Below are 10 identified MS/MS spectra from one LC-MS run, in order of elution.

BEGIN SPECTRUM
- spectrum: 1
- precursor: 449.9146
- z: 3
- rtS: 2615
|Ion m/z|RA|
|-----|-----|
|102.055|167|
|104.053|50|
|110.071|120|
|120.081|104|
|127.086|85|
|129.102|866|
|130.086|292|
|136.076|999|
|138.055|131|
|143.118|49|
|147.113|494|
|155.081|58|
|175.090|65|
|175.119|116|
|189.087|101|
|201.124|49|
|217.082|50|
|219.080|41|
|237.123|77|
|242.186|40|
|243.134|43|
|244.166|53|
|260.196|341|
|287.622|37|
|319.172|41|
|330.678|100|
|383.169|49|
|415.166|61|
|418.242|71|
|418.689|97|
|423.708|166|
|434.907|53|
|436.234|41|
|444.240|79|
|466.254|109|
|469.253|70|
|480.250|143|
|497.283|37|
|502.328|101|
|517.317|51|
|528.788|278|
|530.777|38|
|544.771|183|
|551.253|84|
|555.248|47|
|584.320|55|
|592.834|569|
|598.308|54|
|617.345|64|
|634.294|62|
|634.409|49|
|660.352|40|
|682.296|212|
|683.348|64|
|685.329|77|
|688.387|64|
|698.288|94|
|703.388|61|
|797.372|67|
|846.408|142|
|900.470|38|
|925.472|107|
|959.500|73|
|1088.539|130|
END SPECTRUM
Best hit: YKRPDADLELK
P(correct): 99%
Competing matches: nothing close
Theoretical neutral mass: 1346.7194 Da
Mass error: +1.9 ppm
Peak labels: 102.055 = imm(E); 129.102 = y1-H2O; 130.086 = y1-NH3; 136.076 = imm(Y); 147.113 = y1; 242.186 = y2-H2O; 243.134 = internal-LE; 260.196 = y2; 330.678 = b5 2+; 423.708 = b7 2+; 444.240 = precursor-NH3 3+; 480.250 = b8 2+; 497.283 = internal-KRPD; 502.328 = y4; 528.788 = y9 2+; 544.771 = b9 2+; 584.320 = y10-NH3 2+; 592.834 = y10 2+; 617.345 = y5; 660.352 = b5; 688.387 = y6; 846.408 = b7; 900.470 = y8; 959.500 = b8; 1088.539 = b9

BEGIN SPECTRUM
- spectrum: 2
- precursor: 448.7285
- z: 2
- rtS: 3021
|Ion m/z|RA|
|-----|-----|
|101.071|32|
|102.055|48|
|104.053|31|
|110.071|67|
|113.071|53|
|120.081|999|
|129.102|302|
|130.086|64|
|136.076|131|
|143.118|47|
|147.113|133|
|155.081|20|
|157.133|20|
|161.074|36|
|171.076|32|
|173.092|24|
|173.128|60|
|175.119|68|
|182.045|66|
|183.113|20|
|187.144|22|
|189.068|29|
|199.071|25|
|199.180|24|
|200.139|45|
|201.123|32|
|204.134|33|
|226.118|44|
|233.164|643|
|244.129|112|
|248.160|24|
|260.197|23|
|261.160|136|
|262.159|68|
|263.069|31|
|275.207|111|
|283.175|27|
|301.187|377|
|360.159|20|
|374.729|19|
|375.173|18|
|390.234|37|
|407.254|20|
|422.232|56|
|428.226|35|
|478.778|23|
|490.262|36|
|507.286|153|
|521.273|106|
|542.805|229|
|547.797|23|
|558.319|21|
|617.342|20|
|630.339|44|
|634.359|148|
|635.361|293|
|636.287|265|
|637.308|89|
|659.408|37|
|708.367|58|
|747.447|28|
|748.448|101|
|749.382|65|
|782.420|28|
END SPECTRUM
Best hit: FIDGYPGK
P(correct): 99%
Competing matches: nothing close
Theoretical neutral mass: 895.4440 Da
Mass error: -1.7 ppm
Peak labels: 120.081 = imm(F); 129.102 = y1-H2O; 130.086 = y1-NH3; 136.076 = imm(Y); 147.113 = y1; 155.081 = internal-PG; 204.134 = y2; 233.164 = a2; 261.160 = b2; 283.175 = y3-H2O; 301.187 = y3; 521.273 = y5; 749.382 = y7

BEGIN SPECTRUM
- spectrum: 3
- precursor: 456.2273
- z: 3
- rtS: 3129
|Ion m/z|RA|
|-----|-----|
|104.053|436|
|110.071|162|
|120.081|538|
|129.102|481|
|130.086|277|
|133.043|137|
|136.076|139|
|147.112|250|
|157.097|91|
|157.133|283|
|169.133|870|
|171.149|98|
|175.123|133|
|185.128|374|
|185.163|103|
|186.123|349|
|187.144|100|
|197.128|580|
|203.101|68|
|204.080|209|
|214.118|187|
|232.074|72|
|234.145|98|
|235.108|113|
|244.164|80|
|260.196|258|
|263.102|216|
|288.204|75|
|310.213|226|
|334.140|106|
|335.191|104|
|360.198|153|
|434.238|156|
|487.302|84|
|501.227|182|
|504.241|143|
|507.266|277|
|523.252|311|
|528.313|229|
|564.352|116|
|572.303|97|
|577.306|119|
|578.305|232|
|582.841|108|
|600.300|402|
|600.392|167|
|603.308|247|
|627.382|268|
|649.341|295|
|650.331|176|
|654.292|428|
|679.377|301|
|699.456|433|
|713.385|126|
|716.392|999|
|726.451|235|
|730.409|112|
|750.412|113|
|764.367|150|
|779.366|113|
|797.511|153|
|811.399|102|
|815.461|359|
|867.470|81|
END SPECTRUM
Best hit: KADADVIMGMTSK
P(correct): 99%
Competing matches: nothing close
Theoretical neutral mass: 1365.6632 Da
Mass error: -2.3 ppm
Peak labels: 104.053 = imm(M); 129.102 = y1-H2O; 130.086 = y1-NH3; 147.112 = y1; 234.145 = y2; 335.191 = y3; 501.227 = b5; 523.252 = y5; 572.303 = a6; 600.300 = b6; 654.292 = y6; 713.385 = b7
Probable second peptide in the scan: FDAAFGGAR [z=2] - 263.102 = b2; 334.140 = b3; 360.198 = y4; 507.266 = y5; 578.305 = y6; 649.341 = y7; 764.367 = y8

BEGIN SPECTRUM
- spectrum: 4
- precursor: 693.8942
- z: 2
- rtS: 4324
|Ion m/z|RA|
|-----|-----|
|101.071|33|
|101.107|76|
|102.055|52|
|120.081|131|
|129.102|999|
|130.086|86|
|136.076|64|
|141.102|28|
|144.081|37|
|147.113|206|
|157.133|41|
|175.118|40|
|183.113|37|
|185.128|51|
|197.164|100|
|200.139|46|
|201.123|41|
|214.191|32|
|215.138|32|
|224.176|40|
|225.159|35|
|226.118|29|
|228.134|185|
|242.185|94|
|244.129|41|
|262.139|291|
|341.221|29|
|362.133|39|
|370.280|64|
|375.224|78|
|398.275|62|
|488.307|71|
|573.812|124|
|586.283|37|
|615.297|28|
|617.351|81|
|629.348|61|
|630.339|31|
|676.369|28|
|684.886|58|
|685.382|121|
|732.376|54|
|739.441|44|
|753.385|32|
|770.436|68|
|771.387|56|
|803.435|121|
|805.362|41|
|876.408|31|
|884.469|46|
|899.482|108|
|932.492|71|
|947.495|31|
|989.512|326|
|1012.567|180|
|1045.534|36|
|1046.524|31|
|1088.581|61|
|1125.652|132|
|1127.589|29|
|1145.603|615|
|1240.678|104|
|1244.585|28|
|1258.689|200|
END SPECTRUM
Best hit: KIGVGSLDELIDK
P(correct): 99%
Competing matches: nothing close
Theoretical neutral mass: 1385.7766 Da
Mass error: -2.0 ppm
Peak labels: 101.107 = a1; 102.055 = imm(E); 129.102 = y1-H2O; 130.086 = y1-NH3; 147.113 = y1; 183.113 = internal-SL-H2O; 201.123 = internal-SL; 214.191 = a2; 224.176 = b2-H2O; 225.159 = b2-NH3; 242.185 = b2; 244.129 = y2-H2O; 262.139 = y2; 370.280 = a4; 375.224 = y3; 398.275 = b4; 488.307 = y4; 617.351 = y5; 684.886 = precursor-H2O 2+; 685.382 = precursor-NH3 2+; 732.376 = y6; 770.436 = b8; 899.482 = b9; 932.492 = y8; 989.512 = y9; 1012.567 = b10; 1088.581 = y10; 1125.652 = b11; 1127.589 = y11-H2O; 1145.603 = y11; 1240.678 = b12; 1258.689 = y12

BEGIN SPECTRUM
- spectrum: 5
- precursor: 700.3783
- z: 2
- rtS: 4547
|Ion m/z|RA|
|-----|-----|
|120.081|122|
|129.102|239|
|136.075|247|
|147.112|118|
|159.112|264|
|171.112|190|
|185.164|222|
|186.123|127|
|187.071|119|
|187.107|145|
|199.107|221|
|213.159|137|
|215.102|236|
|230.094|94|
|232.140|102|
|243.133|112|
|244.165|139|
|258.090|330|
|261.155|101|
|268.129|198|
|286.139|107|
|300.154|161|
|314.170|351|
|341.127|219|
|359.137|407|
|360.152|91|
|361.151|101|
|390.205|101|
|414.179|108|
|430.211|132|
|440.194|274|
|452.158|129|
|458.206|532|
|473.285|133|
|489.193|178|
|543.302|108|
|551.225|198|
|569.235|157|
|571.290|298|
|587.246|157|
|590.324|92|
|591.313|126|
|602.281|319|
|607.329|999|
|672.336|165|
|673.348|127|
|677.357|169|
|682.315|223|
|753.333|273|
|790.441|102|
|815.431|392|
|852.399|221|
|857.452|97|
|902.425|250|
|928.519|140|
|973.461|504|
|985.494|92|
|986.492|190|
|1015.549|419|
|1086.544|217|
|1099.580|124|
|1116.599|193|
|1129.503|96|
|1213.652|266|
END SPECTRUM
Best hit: SVPTSIDQVLQGR
P(correct): 99%
Competing matches: nothing close
Theoretical neutral mass: 1398.7467 Da
Mass error: -3.3 ppm
Peak labels: 159.112 = a2; 187.107 = b2; 232.140 = y2; 268.129 = internal-PTS-H2O; 286.139 = internal-PTS; 473.285 = y4; 607.329 = y11 2+; 815.431 = y7; 928.519 = y8; 1015.549 = y9; 1099.580 = y10-NH3; 1116.599 = y10; 1213.652 = y11
Probable second peptide in the scan: VDVIASYDYLNK [z=2] - 147.112 = y1; 215.102 = b2; 261.155 = y2; 314.170 = b3; 902.425 = y7; 973.461 = y8; 1086.544 = y9

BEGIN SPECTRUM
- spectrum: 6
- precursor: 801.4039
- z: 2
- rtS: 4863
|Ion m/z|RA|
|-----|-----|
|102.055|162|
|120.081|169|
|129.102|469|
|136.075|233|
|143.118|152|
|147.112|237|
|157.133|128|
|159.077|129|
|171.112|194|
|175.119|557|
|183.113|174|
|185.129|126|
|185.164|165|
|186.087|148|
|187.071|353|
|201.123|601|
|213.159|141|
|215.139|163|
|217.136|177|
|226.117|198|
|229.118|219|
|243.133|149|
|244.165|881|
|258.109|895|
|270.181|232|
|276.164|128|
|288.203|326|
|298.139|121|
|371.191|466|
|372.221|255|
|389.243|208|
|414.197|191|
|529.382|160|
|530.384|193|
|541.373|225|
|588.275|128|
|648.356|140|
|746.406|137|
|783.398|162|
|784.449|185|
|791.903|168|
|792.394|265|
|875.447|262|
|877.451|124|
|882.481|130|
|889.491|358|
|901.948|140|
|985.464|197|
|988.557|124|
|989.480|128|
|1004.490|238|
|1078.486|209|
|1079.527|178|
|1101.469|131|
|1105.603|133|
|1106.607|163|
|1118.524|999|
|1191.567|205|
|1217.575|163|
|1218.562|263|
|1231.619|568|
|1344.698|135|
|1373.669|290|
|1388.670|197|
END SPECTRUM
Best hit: DAALLNEEDEIITR
P(correct): 99%
Competing matches: nothing close
Theoretical neutral mass: 1600.7944 Da
Mass error: -0.7 ppm
Peak labels: 102.055 = imm(E); 159.077 = a2; 175.119 = y1; 187.071 = b2; 258.109 = b3; 276.164 = y2; 371.191 = b4; 372.221 = y3-NH3; 389.243 = y3; 746.406 = y6; 792.394 = precursor-H2O 2+; 875.447 = y7; 1004.490 = y8; 1118.524 = y9; 1231.619 = y10; 1344.698 = y11

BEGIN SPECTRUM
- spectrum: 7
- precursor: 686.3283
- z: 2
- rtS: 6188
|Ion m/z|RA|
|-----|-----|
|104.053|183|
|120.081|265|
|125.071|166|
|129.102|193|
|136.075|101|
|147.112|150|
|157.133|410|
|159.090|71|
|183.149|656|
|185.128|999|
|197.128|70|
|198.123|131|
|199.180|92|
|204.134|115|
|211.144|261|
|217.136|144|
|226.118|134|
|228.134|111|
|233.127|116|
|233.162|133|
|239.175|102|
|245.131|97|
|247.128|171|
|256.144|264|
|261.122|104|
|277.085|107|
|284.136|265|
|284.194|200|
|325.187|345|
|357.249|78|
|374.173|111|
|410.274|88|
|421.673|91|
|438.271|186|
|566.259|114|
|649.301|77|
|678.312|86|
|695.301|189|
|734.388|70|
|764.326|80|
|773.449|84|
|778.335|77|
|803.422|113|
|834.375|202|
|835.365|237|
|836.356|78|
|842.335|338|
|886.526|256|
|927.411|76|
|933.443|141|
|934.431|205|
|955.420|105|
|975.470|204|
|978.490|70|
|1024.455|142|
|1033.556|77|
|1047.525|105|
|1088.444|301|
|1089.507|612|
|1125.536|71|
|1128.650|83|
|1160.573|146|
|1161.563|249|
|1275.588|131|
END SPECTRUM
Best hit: ALVPYTGFEM(+15.99)ID
P(correct): 90%
Competing matches: nothing close
Theoretical neutral mass: 1370.6428 Da
Mass error: -0.6 ppm
Peak labels: 104.053 = imm(M); 120.081 = imm(F); 136.075 = imm(Y); 157.133 = a2; 185.128 = b2; 247.128 = y2; 284.194 = b3; 566.259 = internal-PYTGF; 695.301 = internal-PYTGFE; 927.411 = y8-CH4SO; 978.490 = b9; 1024.455 = y9-CH4SO; 1088.444 = y9; 1125.536 = b10

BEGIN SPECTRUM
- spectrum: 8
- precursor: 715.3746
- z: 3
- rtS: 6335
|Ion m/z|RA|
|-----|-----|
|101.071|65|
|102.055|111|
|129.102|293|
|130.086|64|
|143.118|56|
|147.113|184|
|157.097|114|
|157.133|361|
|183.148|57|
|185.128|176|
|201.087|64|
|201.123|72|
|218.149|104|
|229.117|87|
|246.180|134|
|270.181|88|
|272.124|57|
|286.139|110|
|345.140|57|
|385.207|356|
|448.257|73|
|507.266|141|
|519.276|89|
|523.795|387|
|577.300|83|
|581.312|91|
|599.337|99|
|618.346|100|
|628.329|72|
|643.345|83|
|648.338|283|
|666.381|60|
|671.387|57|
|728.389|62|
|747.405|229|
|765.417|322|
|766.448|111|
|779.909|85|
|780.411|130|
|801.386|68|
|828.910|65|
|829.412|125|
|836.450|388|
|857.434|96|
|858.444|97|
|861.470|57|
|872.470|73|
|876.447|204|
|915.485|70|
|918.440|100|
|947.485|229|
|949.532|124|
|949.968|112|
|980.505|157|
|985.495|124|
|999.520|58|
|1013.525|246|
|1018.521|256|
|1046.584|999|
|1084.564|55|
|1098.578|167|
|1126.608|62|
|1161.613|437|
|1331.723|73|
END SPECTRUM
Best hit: AISEQVKQEIAAEVAEMVAK
P(correct): 90%
Competing matches: nothing close
Theoretical neutral mass: 2143.1195 Da
Mass error: -8.2 ppm
Peak labels: 101.071 = imm(Q); 102.055 = imm(E); 129.102 = y1-H2O; 130.086 = y1-NH3; 147.113 = y1; 157.133 = a2; 185.128 = b2; 201.123 = y2-NH3; 218.149 = y2; 272.124 = internal-AAE; 345.140 = internal-SEQ; 448.257 = y4; 507.266 = b9 2+; 577.300 = y5; 628.329 = b6; 648.338 = y6; 747.405 = y7; 858.444 = y8-H2O; 872.470 = y16 2+; 876.447 = y8; 947.485 = y9; 980.505 = y18 2+; 999.520 = b19 2+; 1013.525 = b9; 1018.521 = y10; 1126.608 = b10
Probable second peptide in the scan: VGIDPLAFVAETAK [z=2] - 157.097 = b2; 270.181 = b3; 385.207 = b4; 519.276 = y5; 618.346 = y6; 666.381 = b7; 765.417 = y7; 836.450 = y8; 949.532 = y9; 1046.584 = y10; 1161.613 = y11; 1331.723 = y13

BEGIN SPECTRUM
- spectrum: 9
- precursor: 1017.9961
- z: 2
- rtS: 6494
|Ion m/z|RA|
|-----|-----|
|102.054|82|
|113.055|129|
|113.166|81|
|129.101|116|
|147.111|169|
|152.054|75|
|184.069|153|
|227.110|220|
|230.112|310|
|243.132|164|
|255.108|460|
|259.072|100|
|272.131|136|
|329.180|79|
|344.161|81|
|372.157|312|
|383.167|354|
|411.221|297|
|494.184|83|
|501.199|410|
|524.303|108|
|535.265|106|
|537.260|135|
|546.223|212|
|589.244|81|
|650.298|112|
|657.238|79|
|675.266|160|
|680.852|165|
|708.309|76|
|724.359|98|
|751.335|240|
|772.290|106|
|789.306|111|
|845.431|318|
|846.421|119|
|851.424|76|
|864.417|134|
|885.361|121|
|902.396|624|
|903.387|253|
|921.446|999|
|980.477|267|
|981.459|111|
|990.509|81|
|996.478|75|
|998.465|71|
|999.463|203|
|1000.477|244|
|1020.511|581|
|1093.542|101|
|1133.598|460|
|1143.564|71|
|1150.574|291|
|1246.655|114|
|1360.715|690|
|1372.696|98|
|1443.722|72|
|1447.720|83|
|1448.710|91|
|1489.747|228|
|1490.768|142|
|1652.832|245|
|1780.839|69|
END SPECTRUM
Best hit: (-17.03)-QM(+15.99)LESSPLGLETNVGDFAK
P(correct): 90%
Competing matches: nothing close
Theoretical neutral mass: 2033.9616 Da
Mass error: +7.9 ppm
Peak labels: 102.054 = imm(E); 129.101 = y1-H2O; 147.111 = y1; 259.072 = b2; 344.161 = a3; 372.157 = b3; 501.199 = b4; 537.260 = y5; 675.266 = b6; 680.852 = y13 2+; 851.424 = y8; 980.477 = y9; 1093.542 = y10; 1150.574 = y11; 1246.655 = y12-NH3; 1360.715 = y13; 1447.720 = y14

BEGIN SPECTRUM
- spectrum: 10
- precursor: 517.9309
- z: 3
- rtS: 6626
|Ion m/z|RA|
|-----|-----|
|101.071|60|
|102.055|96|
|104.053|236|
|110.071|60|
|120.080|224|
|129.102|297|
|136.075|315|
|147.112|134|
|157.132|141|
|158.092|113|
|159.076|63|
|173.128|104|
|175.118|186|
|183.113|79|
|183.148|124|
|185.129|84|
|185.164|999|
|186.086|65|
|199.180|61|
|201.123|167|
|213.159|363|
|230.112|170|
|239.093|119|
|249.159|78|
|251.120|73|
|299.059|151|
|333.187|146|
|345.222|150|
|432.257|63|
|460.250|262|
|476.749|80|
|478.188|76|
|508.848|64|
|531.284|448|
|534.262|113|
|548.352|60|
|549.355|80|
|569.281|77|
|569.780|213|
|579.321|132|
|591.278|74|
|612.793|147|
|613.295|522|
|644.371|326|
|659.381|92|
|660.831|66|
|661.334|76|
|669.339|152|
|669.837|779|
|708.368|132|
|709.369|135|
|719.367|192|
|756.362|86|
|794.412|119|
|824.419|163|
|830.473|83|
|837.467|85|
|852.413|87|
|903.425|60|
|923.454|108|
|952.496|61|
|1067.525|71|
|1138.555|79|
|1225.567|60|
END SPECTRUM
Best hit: NAYELMSVIADVAR
P(correct): 99%
Competing matches: nothing close
Theoretical neutral mass: 1550.7763 Da
Mass error: -3.5 ppm
Peak labels: 102.055 = imm(E); 104.053 = imm(M); 136.075 = imm(Y); 158.092 = a2; 175.118 = y1; 186.086 = b2; 345.222 = y3; 460.250 = y4; 478.188 = b4; 531.284 = y5; 591.278 = b5; 644.371 = y6; 719.367 = y13 2+; 830.473 = y8

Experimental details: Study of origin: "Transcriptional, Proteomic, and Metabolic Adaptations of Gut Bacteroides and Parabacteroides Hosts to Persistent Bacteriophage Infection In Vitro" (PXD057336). enzyme=trypsin. Fragmentation was carried out by HCD, with Orbitrap Exploris 480 as the instrument.